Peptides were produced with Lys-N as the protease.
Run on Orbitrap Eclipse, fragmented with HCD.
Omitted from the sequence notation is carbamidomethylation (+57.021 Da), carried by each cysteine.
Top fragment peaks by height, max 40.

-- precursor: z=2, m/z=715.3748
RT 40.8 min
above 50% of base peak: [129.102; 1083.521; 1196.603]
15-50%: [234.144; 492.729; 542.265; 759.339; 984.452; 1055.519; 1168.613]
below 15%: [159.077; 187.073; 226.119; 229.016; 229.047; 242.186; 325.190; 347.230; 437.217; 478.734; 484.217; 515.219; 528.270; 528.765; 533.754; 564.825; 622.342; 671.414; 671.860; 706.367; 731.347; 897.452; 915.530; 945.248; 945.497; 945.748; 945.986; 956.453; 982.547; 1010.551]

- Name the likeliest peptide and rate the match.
  ADDGRPFPQVIKS (confidence 99%)

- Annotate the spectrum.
  234.144 is y2 | 347.230 is y3 | 671.414 is y6 | 915.530 is y8 | 564.825 is y10^2 | 622.342 is y11^2 | 187.073 is b2 | 515.219 is b5 | 759.339 is b7 | 984.452 is b9 | 492.729 is b9^2 | 1083.521 is b10 | 542.265 is b10^2 | 1196.603 is b11 | 484.217 is b9-NH3^2 | 533.754 is b10-NH3^2 | 159.077 is a2 | 731.347 is a7 | 956.453 is a9 | 1055.519 is a10 | 1168.613 is a11 | 706.367 is parent-H2O^2 | 226.119 is internal PQ | 242.186 is internal IK

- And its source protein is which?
  Fructose-bisphosphate aldolase A (ALDOA, P04075), residues 88 to 100.

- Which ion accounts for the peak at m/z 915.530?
  m/z: 915.530 | Ion: y8 | Description: the last 8 residues (PFPQVIKS), charge 1+